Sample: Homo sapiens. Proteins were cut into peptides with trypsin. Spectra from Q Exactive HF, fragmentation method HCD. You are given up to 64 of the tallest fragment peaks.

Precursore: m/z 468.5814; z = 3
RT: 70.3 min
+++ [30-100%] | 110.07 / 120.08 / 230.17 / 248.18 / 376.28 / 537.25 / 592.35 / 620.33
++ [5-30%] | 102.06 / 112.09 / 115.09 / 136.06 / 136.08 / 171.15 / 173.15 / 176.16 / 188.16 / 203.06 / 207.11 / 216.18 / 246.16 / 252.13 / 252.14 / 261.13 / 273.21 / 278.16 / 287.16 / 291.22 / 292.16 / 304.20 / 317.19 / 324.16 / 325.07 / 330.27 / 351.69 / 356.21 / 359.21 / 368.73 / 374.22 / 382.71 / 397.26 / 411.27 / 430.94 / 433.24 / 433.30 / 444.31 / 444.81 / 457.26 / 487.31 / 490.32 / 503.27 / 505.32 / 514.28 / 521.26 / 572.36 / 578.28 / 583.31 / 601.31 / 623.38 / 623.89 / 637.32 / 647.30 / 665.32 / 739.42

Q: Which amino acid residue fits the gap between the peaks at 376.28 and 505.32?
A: The spacing comes out at 129.04. That corresponds to glutamate (E), residue mass 129.04.

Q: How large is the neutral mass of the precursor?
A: The calculation (m/z − 1.00728) × 3 returns 1402.722 Da.

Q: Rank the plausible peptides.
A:
1. [TMT6plex]-GSM[Oxidation]GSFSEK[TMT6plex] - 99%

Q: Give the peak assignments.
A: 102.06 = E immonium, 120.08 = F immonium, 230.17 = cleaved tag, 356.21 = b2-18, 374.22 = b2, 376.28 = y1, 433.24 = y6-18^2, 457.26 = b3-64, 487.31 = y2-18, 505.32 = y2, 514.28 = b4-64, 521.26 = b3, 578.28 = b4, 592.35 = y3, 601.31 = b5-64, 637.32 = a5, 647.30 = b5-18, 665.32 = b5, 739.42 = y4

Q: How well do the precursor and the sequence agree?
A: With a calculated m/z of 468.5795, the error comes to +4.0 ppm.

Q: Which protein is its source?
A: ER membrane protein complex subunit 1 (EMC1, Q8N766), residues 351 to 359.

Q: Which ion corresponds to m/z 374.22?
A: The identity of the m/z 374.22 peak is b2: the first 2 residues (GS), charge 1+.